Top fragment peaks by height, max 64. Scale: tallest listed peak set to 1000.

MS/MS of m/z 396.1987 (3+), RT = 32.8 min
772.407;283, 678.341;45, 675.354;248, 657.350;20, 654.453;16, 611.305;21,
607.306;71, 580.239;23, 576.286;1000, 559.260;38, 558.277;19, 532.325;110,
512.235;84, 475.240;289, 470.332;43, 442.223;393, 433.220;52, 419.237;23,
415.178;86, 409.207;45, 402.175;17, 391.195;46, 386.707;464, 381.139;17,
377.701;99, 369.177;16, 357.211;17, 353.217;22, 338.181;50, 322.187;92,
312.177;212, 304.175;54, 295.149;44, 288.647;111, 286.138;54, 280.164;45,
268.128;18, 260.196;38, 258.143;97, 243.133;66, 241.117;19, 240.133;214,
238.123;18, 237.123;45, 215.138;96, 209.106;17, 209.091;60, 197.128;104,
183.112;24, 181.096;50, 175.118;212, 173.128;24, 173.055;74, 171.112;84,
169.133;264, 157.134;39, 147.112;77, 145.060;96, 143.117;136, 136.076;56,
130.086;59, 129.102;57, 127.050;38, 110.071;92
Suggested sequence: N[Deamidated]GLEPVTYHR (99%)
Calculated mass: 1185.5778 Da | Bond coverage: 8 of 9 | From protein: Rho-related GTP-binding protein RhoD (RHOD, O00212) | Position in protein: 146-155
Peaks accounted for: 576.29 (y4), 386.71 (y6++), 442.22 (y7-H2O++), 475.24 (y3), 772.41 (y6), 169.13 (internal-PV-CO), 675.35 (y5), 312.18 (y2), 175.12 (y1), 143.12 (internal-GL-CO), 288.65 (y4++), 197.13 (internal-PV), 377.70 (y6-H2O++), 258.14 (a3), 215.14 (internal-LE-CO), 145.06 (a2), 110.07 (immonium H), 415.18 (b4), 171.11 (internal-GL), 512.24 (b5), 173.06 (b2), 243.13 (internal-LE), 136.08 (immonium Y), 286.14 (b3), 338.18 (y5++), 295.15 (y2-NH3), 559.26 (y4-NH3), 611.31 (b6), 657.35 (y5-H2O), 558.28 (y4-H2O), 238.12 (y3++), 268.13 (b3-H2O), 402.18 (internal-TYH)

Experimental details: The specimen is from Homo sapiens. The peptides result from digestion with trypsin. Fragmentation method: HCD.